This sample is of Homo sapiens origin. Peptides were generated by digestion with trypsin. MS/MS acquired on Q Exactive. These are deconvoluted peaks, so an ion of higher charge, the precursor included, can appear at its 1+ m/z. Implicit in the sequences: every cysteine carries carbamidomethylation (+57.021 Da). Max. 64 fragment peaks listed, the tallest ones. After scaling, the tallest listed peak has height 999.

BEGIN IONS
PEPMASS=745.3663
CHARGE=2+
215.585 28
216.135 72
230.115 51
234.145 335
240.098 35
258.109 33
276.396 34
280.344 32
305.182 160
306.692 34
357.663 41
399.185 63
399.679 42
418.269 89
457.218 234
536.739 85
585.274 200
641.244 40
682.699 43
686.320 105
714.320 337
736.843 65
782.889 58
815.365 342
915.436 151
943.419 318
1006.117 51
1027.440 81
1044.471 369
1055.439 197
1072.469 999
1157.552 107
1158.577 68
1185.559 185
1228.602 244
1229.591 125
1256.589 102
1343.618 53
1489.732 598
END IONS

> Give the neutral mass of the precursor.
The m/z less the proton mass (1.00728), all multiplied by 2, is 1488.718 Da.

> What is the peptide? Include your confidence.
RGGGEQETQELASK [99%]

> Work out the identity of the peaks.
234.145 y2, 305.182 y3, 418.269 y4, 457.218 b5, 585.274 b6, 714.320 b7, 357.663 b7 2+, 815.365 b8, 943.419 b9, 1072.469 b10, 536.739 b10 2+, 1185.559 b11, 1256.589 b12, 1343.618 b13, 216.135 y2-H2O, 399.185 b8-H2O 2+, 399.679 b8-NH3 2+, 1055.439 b10-NH3, 686.320 a7, 915.436 a9, 1044.471 a10, 1157.552 a11, 1228.602 a12, 736.843 precursor-NH3 2+, 1489.732 precursor, 230.115 internal-TQ, 240.098 internal-EQ-H2O, 258.109 internal-EQ